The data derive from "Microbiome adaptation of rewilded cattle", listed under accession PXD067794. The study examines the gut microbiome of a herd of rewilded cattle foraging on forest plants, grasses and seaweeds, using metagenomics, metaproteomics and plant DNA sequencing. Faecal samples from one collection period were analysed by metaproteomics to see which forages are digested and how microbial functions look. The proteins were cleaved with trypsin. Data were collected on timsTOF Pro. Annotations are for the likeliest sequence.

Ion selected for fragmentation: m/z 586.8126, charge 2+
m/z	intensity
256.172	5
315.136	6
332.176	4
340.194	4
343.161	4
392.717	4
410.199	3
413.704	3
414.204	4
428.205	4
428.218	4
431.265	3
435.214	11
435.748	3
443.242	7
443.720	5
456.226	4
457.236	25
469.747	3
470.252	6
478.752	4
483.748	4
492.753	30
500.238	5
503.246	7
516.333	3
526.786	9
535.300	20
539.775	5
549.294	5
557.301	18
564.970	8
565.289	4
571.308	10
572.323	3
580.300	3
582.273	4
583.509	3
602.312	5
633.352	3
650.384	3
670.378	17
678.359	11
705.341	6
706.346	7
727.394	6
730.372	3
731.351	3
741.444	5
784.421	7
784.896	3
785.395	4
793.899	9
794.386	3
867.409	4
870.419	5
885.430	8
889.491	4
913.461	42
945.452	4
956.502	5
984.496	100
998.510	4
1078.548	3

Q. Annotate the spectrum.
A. int EVGG = 343.16, b8(2+) = 392.72, y5-18 = 428.22, b9(2+) = 457.24, b10-18(2+) = 483.75, b10(2+) = 492.75, y6 = 503.25, b11(2+) = 549.29, b5 = 571.31, y7 = 602.31, b6 = 670.38, b7 = 727.39, y8 = 731.35, b8 = 784.42, b9 = 913.46, y10 = 945.45, a10 = 956.50, b10 = 984.50

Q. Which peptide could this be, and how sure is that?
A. VKVDEVGGEALG
Assignment confidence: high
Alternatives: none close

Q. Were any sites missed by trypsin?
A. 1; cleavage was missed after K2.

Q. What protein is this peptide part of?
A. Hemoglobin fetal subunit beta (P02081), residues 17 to 28; it is shared, with other genes numbering 2.